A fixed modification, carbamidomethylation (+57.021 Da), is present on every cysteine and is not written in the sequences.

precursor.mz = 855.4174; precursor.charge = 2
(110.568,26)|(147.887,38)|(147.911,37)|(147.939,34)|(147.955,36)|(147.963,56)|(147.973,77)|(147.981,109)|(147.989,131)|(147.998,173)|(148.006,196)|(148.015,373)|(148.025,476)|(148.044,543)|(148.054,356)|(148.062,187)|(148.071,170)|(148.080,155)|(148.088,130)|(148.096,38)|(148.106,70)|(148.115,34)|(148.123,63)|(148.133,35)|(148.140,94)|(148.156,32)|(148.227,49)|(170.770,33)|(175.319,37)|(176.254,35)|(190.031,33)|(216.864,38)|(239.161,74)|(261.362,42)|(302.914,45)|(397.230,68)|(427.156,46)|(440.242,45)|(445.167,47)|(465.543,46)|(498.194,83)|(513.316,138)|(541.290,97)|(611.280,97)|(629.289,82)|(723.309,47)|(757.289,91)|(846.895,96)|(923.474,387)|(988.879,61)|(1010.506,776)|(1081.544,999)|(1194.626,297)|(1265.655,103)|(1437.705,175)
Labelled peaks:
y4	440.242
y5	541.290
y9	923.474
y10	1010.506
y11	1081.544
y12	1194.626
y13	1265.655
y15	1437.705
b5	445.167
b7	629.289
b5-H2O	427.156
b6-H2O	498.194
b7-H2O	611.280
prec-NH3^2	846.895
Hits:
1) SGQGDALASGPVETGPMK[Label:13C(6)15N(2)] 90%
Modified residues: a heavy SILAC label on K18 | Elemental formula: C64[13C]6H116N18[15N]2O27S | Precursor error: +1.2 ppm | Matched intensity: 43% | Bond coverage: 8 of 17 | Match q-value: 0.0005 | From protein: Serine/threonine-protein kinase mTOR (MTOR, P42345) | Organism: Homo sapiens | Neutral mass: 1708.820 Da

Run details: Sample: Homo sapiens. Proteolysis was carried out with trypsin. Data were collected on Orbitrap Fusion Lumos. Multiply charged fragments may be listed at their singly charged m/z, since the data were charge-deconvoluted.